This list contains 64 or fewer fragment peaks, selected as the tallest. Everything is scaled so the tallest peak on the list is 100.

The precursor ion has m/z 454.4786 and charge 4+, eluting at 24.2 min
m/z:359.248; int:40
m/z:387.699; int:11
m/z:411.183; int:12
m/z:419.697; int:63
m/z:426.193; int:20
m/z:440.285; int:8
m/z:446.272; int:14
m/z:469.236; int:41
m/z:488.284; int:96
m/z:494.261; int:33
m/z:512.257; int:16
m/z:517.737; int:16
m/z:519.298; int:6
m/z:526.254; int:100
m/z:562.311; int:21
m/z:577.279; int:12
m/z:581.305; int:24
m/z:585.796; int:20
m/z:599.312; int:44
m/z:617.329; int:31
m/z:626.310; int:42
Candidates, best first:
- KM(+15.99)NVHPDVNFEELAR: very likely
Modifications: oxidation on M2; Chemical formula: C78H123N23O25S; Neutral mass: 1813.885 Da
Peak assignments: [(411.183, "b7-NH3 2+"), (419.697, "b7 2+"), (469.236, "b8 2+"), (488.284, "y4"), (517.737, "b9-NH3 2+"), (526.254, "b9 2+"), (562.311, "b5-CH4SO"), (599.312, "y5-H2O"), (617.329, "y5"), (626.310, "b5")]

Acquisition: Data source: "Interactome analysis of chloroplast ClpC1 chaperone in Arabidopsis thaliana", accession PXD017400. The material is from Arabidopsis thaliana. In vivo substrate trapping of the chloroplast chaperone CLPC1 in Arabidopsis thaliana. Rosette leaf extracts from plants expressing STREPII-tagged CLPC1 wild type or a Walker B trap mutant were affinity purified and analysed by gel-slice LC-MS/MS to find enriched interactors. Sample conditions: material: rosette leaf, StrepTactin affinity eluate. Digest: trypsin. Spectra from Q Exactive.